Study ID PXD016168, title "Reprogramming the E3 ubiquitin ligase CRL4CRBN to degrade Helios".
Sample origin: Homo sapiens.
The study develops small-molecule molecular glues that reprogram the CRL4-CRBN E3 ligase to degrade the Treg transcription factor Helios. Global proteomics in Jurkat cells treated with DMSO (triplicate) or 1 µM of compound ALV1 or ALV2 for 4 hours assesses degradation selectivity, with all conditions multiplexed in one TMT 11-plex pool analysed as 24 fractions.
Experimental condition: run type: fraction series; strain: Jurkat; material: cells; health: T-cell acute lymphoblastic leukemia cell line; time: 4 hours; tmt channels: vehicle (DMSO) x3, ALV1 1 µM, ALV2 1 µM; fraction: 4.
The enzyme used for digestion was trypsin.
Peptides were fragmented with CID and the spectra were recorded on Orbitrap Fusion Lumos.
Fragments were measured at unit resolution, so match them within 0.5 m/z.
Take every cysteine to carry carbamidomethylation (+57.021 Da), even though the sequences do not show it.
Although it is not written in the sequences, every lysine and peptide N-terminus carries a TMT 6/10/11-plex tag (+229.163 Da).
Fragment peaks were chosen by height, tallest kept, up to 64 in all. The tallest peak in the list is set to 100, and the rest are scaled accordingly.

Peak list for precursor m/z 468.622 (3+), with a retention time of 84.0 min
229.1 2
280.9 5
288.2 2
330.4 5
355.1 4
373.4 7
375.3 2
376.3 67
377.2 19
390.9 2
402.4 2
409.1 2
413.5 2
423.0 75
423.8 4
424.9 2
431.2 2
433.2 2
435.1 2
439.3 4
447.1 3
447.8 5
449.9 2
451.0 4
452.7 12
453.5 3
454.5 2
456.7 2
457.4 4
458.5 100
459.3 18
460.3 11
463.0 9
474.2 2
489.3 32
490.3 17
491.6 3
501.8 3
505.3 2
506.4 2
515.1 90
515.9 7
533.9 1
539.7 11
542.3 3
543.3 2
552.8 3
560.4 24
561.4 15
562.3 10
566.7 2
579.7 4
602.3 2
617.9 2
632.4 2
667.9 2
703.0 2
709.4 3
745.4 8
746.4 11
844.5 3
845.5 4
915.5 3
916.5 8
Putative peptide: DTGELVALK 0.60; LDETGVALK 0.35
Different peptides fit this precursor.
Measured neutral mass: 1402.844 Da
What each peak is, taking the likeliest candidate: 376.3 y(1); 489.3 y(2); 560.4 y(3); 330.4 y(4)(2+); 745.4 b(5); 373.4 b(5)(2+); 844.5 b(6); 423.0 b(6)(2+); 915.5 b(7); 458.5 b(7)(2+); 515.1 b(8)(2+); 542.3 y(3)-H2O; 463.0 parent-H2O(3+); 377.2 y(1) M+1